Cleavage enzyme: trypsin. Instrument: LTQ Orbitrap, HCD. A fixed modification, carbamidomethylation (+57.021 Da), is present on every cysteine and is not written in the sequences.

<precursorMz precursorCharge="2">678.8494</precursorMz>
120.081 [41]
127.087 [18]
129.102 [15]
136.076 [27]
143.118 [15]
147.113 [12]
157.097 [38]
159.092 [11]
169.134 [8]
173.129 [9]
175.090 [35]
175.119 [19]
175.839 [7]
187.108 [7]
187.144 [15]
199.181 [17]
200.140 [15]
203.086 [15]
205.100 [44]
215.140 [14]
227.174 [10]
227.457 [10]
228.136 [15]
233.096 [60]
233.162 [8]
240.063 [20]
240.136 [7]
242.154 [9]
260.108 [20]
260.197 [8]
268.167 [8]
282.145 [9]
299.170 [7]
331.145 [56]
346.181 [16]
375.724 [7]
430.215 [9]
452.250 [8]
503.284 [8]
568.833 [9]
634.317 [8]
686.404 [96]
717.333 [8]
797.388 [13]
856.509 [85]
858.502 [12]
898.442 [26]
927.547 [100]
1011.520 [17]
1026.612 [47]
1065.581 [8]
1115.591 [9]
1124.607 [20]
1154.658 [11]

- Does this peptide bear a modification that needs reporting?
  Nope.

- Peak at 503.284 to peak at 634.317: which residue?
  The interval measures 131.033 and matches methionine (M), residue mass 131.040.

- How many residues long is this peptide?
  Residues: 11.

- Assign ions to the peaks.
  147.113 -> y1+ +K | 260.197 -> y2+ +L | 503.284 -> y4+ +QD | 634.317 -> y5+ +M | 797.388 -> y6+ +Y | 898.442 -> y7+ +T | 1011.520 -> y8+ +I | 1124.607 -> y9+ +L | 233.096 -> b2+ +TM | 346.181 -> b3+ +L | 129.102 -> y1-H2O+ | 205.100 -> a2+ | 136.076 -> immonium Y

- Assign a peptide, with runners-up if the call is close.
  TMLITYMQDLK (confidence 99%)

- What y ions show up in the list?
  y1, y2, y4, y5, y6, y7, y8 and y9.

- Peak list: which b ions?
  b2 and b3.

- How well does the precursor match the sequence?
  Compared with the calculated m/z (678.8487), the error amounts to +1.0 ppm.